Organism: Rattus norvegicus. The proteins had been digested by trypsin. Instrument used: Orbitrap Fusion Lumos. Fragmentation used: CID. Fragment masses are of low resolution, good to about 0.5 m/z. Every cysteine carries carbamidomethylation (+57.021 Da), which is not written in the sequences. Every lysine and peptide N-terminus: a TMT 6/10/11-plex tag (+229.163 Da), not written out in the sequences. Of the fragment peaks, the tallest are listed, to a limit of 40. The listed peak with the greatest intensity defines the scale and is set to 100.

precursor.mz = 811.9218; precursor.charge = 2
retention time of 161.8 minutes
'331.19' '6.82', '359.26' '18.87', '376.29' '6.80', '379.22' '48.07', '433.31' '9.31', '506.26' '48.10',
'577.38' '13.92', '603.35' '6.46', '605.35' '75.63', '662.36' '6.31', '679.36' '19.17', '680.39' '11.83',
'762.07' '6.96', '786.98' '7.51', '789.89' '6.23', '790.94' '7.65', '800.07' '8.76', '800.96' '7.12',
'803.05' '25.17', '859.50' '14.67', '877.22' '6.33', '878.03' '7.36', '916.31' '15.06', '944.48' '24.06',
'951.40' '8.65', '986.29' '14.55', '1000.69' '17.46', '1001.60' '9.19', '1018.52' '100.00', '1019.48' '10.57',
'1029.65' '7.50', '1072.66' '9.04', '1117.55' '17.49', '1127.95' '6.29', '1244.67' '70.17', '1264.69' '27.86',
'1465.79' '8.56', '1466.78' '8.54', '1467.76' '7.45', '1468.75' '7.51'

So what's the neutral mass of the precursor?
1621.829 Da = 2 × (m/z − 1.00728).

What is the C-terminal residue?
R, that is, arginine.

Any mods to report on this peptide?
No reportable modification.

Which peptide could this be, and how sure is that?
  EFVPLEQGDGFR	0.99

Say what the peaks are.
359.26 is b1, 379.22 is y3, 506.26 is b2, 577.38 is a3, 605.35 is b3, 662.36 is y6-NH3, 679.36 is y6, 803.05 is precursor-H2O(2+), 944.48 is b6, 1018.52 is y9, 1019.48 is y9 13C, 1072.66 is b7, 1117.55 is y10, 1244.67 is b9, 1264.69 is y11

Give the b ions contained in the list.
b1, b2, b3, b6, b7 and b9.

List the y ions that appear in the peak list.
y3, y6, y9, y10 and y11.

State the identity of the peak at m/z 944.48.
You are looking at b6 at m/z 944.48, which corresponds to the first 6 residues (EFVPLE), charge 1+.

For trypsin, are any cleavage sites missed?
It has none.